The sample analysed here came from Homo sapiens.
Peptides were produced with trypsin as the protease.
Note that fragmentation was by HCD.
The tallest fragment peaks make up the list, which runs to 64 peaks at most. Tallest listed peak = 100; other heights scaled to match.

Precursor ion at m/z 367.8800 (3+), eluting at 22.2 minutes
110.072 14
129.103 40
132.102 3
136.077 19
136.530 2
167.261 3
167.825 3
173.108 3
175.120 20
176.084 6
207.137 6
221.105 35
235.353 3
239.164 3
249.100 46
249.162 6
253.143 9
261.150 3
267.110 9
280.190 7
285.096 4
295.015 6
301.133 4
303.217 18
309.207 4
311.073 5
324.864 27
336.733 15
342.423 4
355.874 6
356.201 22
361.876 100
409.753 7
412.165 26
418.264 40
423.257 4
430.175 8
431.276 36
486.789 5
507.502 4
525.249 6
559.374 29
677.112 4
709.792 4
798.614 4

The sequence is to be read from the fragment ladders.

In neutral form, the 3+ precursor at m/z 367.8800 has a mass of 1100.618 Da.

y-ion series, C-terminus onward, starting at 19.018 (water plus a proton):
y1 175.120: +156.102 = R
y2 303.217: +128.097 = K
y3 431.276: +128.059 = Q
y4 559.374: +128.098 = K
From: last y ion; to: whole peptide (MH+); difference: 542.25 = a gap, not read here

b ladder, starting at 1.007 for a proton, read from the N-terminus:
b2 267.110: +266.103 = possibly E + H
b3 430.175: +163.065 = Y

The complement of y 559.374 lies 113.08 from b 430.175: L/I

Combined: [266.103 Da]YLKQKR. These steps give only the mass of each gap. L = Leu or Ile.

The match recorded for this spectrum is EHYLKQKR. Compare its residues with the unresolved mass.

EH accounts for the 266.103 gap (calc. 266.102).
The peptide's calculated mass is 1100.609 Da.

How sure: 0.99
Matched peaks:
y1: 175.12
y2: 303.22
y3: 431.28
y4: 559.37
y4^2: 280.19
y5^2: 336.73
y6^2: 418.26
y7^2: 486.79
y7^3: 324.86
b2: 267.11
b3: 430.18
y6-17^2: 409.75
b2-18: 249.10
b3-18: 412.17
b4-18: 525.25
prec-18^3: 361.88
int(HY): 301.13
immonium H: 110.07
immonium Y: 136.08